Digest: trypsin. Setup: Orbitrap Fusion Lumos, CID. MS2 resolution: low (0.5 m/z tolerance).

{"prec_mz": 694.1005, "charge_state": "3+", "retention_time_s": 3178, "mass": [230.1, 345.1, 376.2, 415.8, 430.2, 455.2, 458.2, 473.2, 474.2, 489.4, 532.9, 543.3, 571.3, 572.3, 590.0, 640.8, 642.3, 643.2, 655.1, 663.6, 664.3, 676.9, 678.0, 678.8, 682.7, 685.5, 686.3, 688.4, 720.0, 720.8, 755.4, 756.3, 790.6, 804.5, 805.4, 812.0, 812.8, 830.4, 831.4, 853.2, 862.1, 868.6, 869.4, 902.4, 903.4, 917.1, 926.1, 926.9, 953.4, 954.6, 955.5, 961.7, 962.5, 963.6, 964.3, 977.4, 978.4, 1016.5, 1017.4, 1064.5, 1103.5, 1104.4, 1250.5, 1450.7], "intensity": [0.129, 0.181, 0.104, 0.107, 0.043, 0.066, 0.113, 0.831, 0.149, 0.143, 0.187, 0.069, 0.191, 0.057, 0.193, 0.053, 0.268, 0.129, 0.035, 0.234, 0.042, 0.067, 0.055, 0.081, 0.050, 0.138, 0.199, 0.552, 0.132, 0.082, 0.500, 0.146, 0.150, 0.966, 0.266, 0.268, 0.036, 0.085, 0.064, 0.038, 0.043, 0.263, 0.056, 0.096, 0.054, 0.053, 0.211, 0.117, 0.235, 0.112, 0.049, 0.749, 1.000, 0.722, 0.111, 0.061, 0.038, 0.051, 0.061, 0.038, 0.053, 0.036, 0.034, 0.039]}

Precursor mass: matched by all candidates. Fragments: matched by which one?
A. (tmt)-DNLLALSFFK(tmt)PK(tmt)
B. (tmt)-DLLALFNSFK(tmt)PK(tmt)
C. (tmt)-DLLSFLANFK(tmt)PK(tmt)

The answer is B.

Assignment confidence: 99%
Marked peaks: 376.2 is y1, 473.2 is y2, 830.4 is y3, 415.8 is y3^2, 489.4 is y4^2, 1064.5 is y5, 532.9 is y5^2, 590.0 is y6^2, 663.6 is y7^2, 720.0 is y8^2, 812.0 is y10^2, 868.6 is y11^2, 345.1 is b1, 458.2 is b2, 571.3 is b3, 642.3 is b4, 902.4 is b6, 1016.5 is b7, 1103.5 is b8, 1250.5 is b9, 804.5 is b10^2, 853.2 is b11^2, 455.2 is y2-H2O, 430.2 is a2, 755.4 is b5 or y9^2, 688.4 is parent-H2O^3, 474.2 is y2 iso1, 572.3 is b3 iso1, 643.2 is b4 iso1, 903.4 is b6 iso1, 1104.4 is b8 iso1